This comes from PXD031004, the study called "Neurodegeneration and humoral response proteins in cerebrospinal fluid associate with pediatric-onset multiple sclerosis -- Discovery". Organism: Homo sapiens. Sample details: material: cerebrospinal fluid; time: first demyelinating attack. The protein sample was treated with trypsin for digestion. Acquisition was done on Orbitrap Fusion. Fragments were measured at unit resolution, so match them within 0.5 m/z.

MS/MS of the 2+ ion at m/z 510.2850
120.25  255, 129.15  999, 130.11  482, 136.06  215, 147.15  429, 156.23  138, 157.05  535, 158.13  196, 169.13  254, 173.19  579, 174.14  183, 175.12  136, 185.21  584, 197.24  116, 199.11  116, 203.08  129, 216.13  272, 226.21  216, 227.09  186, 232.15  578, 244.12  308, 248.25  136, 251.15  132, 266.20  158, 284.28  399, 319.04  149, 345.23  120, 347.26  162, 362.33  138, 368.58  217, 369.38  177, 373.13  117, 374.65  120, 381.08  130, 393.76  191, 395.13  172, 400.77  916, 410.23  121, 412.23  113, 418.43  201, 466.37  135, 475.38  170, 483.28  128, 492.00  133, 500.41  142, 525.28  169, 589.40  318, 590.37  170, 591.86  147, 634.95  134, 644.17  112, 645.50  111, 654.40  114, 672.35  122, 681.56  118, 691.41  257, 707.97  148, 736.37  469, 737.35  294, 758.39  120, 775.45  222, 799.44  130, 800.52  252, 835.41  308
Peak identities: 175.12 (y1); 232.15 (y2); 347.26 (y3); 475.38 (y4); 589.40 (y5); 736.37 (y6); 835.41 (y7); 418.43 (y7++); 185.21 (b2); 284.28 (b3); 266.20 (b3-H2O); 157.05 (a2 or y1-H2O); 120.25 (F immonium); 737.35 (y6 isotope)
Top hit: ALVFNKDGR, probability 0.99
Modified residues: none
Molecular formula: C45H74N14O13
Monoisotopic mass: 1018.5560 Da
Precursor mass error: -0.5 ppm
Explained intensity: 30%
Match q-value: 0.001
From protein: Reelin (RELN, P78509)
Position in protein: 746-754
Observed mass: 1018.555 Da
Order not fixed by the main ion series: A1-L2